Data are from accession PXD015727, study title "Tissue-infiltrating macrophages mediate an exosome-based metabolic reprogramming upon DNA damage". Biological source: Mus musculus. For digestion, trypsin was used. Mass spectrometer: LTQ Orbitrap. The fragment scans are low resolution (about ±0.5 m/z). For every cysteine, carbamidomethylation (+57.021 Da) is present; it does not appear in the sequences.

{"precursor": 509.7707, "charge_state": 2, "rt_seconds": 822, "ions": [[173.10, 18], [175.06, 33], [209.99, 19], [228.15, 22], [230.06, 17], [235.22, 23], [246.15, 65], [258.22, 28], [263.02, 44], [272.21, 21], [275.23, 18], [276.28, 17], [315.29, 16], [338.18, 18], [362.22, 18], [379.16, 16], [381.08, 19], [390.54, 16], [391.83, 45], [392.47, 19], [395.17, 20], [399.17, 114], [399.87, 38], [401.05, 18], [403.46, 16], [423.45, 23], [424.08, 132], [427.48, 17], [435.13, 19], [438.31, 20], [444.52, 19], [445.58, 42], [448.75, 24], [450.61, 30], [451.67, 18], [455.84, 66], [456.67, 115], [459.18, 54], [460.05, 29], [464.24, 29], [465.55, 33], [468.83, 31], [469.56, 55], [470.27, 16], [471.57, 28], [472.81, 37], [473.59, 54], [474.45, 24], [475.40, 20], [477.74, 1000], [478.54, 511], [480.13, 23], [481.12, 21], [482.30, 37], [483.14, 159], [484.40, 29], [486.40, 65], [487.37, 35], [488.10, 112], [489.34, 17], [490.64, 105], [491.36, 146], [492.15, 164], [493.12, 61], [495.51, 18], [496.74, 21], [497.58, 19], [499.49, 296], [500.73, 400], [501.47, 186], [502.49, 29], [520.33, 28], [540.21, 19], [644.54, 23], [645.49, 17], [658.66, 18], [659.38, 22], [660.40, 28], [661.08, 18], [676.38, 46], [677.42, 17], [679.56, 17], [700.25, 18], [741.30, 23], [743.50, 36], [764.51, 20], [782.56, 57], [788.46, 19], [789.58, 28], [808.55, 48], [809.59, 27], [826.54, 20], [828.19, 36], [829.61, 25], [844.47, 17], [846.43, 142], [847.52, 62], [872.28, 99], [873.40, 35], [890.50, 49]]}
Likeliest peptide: TAGLRPM[+15.9949]EK
ID confidence: 0.99
Mods: oxidation on M7
Elemental formula: C42H75N13O14S
Monoisotopic mass: 1017.5277 Da
Share of listed intensity explained: 22%
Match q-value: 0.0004
Source protein: Glycylpeptide N-tetradecanoyltransferase 1 (Nmt1, O70310)
Protein positions: 335-343
Neutral mass: 1017.527 Da
Order taken from the database: T1-A2, G3-L4, P6-M7
Peak identities: y2-H2O = 258.22, y7^2+ = 424.08, b5-NH3 = 482.30, b5 = 499.49, precursor-H2O^2+ = 500.73, y4 = 520.33, y5 = 676.38, y5 M+1 = 677.42, b7 = 743.50, y7 = 846.43, y7 M+1 = 847.52, b8 = 872.28, b8 M+1 = 873.40